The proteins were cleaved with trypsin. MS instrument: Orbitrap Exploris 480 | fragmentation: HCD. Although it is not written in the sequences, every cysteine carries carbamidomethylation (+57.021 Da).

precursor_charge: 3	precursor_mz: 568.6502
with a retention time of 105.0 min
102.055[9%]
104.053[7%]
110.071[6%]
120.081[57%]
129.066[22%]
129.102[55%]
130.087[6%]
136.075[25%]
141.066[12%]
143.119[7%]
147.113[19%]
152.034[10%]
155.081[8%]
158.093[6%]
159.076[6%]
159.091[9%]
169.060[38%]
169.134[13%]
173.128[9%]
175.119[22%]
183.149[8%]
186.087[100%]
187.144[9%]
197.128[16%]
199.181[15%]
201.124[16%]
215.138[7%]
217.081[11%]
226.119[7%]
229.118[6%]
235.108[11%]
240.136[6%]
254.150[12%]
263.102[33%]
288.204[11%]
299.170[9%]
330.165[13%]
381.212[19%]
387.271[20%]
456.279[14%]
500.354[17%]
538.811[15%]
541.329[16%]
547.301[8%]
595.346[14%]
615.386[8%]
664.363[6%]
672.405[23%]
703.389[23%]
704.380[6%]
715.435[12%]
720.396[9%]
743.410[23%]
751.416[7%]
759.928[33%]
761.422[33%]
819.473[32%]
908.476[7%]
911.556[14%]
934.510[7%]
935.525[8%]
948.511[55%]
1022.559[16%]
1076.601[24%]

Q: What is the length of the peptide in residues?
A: Its length is 15 residues.

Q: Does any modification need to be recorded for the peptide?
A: No modification to report.

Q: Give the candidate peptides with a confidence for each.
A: GQLTDIKEFGDIVLR [high]

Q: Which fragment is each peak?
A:
y1 175.119
y2 288.204
y3 387.271
y4 500.354
y5 615.386
y6 672.405
y7 819.473
y8 948.511
y9 1076.601
y9^2 538.811
y10^2 595.346
y12^2 703.389
y13^2 759.928
b2 186.087
b3 299.170
y13-NH3^2 751.416
b2-NH3 169.060
a2 158.093
int. LT-CO 187.144
int. LT-H2O 197.128
int. DI-CO 201.124
int. LT 215.138
int. TD 217.081
int. DI 229.118
int. LTD 330.165
immonium E 102.055
immonium F 120.081

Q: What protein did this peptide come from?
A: Efflux pump membrane transporter (RL2666, Q1MFW9, Rhizobium johnstonii), residues 238 to 252 (other genes whose proteins hold it: 7).